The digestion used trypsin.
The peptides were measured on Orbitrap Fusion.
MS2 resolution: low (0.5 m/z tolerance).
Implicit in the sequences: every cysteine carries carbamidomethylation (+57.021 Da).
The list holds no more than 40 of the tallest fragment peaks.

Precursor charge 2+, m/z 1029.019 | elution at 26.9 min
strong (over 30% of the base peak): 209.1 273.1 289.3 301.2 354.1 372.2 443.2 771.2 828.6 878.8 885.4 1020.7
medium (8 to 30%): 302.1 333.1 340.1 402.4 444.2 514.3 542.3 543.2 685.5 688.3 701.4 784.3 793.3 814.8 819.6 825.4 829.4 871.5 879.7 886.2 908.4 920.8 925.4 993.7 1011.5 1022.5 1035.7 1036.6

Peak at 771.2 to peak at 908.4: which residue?
The two peaks differ by 137.2; this matches histidine (H), residue mass 137.1.

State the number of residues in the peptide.
Residues: 20.

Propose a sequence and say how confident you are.
HYAAVGGDHNPIHTNAIAAK, 0.99

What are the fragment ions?
301.2	b2+
828.6	b16++
273.1	a2+
443.2	b4+
354.1	b3-H2O+
771.2	b8+
372.2	b3+
289.3	y3+
1022.5	b10+
542.3	b5+
701.4	y13++
514.3	a5+
825.4	y8+
685.5	b13++
688.3	y7+
1035.7	y10+
402.4	y4+
908.4	b9+

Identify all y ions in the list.
y3, y4, y7, y8, y10 and y13.

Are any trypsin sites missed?
No.